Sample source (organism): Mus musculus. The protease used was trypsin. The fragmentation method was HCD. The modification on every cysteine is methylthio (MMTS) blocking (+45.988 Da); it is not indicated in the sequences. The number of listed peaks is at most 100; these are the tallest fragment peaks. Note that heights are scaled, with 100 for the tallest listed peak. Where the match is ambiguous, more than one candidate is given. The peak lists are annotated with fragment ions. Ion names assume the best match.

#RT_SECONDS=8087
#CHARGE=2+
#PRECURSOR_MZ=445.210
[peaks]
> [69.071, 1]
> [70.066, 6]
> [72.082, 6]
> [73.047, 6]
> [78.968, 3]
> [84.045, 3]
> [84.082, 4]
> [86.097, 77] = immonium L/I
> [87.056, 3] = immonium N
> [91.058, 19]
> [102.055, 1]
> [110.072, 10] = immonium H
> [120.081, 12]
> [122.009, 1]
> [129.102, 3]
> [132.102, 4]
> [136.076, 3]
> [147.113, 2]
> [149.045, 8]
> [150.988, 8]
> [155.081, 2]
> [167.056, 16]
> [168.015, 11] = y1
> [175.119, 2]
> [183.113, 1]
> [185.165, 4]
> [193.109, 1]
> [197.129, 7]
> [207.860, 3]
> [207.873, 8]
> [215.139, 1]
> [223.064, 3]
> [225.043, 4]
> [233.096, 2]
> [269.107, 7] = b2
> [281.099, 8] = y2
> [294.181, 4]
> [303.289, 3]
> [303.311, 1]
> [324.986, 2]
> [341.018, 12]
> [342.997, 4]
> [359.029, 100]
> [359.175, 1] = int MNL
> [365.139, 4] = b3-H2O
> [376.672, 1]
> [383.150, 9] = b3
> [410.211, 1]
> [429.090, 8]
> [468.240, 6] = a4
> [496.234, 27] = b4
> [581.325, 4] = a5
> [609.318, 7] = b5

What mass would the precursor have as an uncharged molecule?
888.405 Da; that is (m/z − 1.00728) times 2.

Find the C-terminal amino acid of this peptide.
It is cysteine (C).

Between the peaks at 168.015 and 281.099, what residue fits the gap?
A difference of 113.084 is observed; it matches leucine or isoleucine (L/I), residue mass 113.084.

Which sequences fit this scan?
HMNLILC (prob. 95%)

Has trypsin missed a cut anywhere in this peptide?
It has none.